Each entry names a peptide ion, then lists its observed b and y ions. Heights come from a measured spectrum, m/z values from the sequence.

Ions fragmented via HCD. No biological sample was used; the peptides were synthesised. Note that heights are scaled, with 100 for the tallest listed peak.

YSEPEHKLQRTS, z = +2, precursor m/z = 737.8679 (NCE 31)
251.103 9 b2
435.251 21 y7(2+)
491.257 15 y4
548.299 100 y9(2+)
604.341 31 y5
612.820 11 y10(2+)
634.823 13 b10(2+)
656.336 18 y11(2+)
732.436 28 y6
743.299 11 b6
869.495 28 y7
871.394 9 b7
1095.591 62 y9

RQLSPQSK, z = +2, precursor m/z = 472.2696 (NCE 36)
147.113 28 y1
234.145 45 y2
243.145 12 b4(2+)
285.167 9 b2
291.672 2 b5(2+)
355.701 1 b6(2+)
362.203 1 y3
398.251 19 b3
459.256 11 y4
485.283 100 b4
546.288 4 y5
582.336 9 b5
797.426 9 b7

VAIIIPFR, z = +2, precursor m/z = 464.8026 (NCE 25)
171.113 41 b2
175.119 2 y1
266.666 2 y4(2+)
284.197 34 b3
322.187 1 y2
323.208 2 y5(2+)
379.750 26 y6(2+)
397.281 19 b4
415.268 2 y7(2+)
419.240 57 y3
510.365 4 b5
532.324 79 y4
645.408 100 y5
758.492 58 y6
829.529 20 y7

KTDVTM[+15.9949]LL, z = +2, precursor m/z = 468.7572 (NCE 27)
132.102 45 y1
230.150 1 b2
245.186 33 y2
273.150 1 b5(2+)
345.177 4 b3
346.668 24 b6(2+)
392.221 6 y3
403.210 4 b7(2+)
444.245 12 b4
493.269 6 y4
545.293 11 b5
692.328 100 b6
707.364 1 y6
805.412 64 b7
808.412 1 y7

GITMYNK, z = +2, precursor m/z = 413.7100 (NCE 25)
147.113 4 y1
171.113 24 b2
261.156 11 y2
272.160 7 b3
328.657 9 y5(2+)
385.199 2 y6(2+)
424.219 28 y3
555.260 18 y4
656.307 100 y5

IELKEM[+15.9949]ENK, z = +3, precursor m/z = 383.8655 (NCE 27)
147.113 18 y1
243.134 26 b2
261.156 30 y2
390.198 6 y3
397.689 46 y6(2+)
445.220 4 b7(2+)
454.231 100 y7(2+)
502.242 3 b8(2+)
518.753 53 y8(2+)
537.234 13 y4
666.276 53 y5
794.371 29 y6
889.434 1 b7

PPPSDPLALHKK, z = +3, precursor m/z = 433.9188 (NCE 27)
147.113 27 y1
195.113 11 b2
263.179 8 y4(2+)
275.208 12 y2
298.698 6 y5(2+)
403.766 80 y7(2+)
412.267 21 y3
494.225 100 b5
525.351 28 y4
553.322 71 y10(2+)
577.322 6 b11(2+)
591.277 19 b6
596.388 80 y5
601.848 89 y11(2+)
704.361 13 b7
709.472 9 y6
775.398 8 b8
806.525 10 y7

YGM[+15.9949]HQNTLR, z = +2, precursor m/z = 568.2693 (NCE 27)
175.119 23 y1
221.092 8 b2
368.127 15 b3
384.709 45 y6(2+)
389.251 6 y3
458.227 100 y7(2+)
486.738 48 y8(2+)
503.294 25 y4
505.186 13 b4
631.352 40 y5
633.245 11 b5
768.411 41 y6

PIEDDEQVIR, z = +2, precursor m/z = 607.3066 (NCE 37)
175.119 21 y1
211.144 21 b2
288.203 6 y2
340.187 3 b3
387.271 5 y3
455.214 2 b4
515.330 14 y4
570.241 2 b5
644.373 36 y5
759.400 30 y6
827.342 1 b7
874.427 32 y7
926.410 1 b8
1003.469 100 y8
1116.553 39 y9

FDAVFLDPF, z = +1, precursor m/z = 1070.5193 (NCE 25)
263.103 11 b2
263.139 65 y2
334.140 82 b3
378.166 28 y3
433.208 100 b4
580.277 38 b5
638.318 16 y5
693.361 32 b6
808.388 71 b7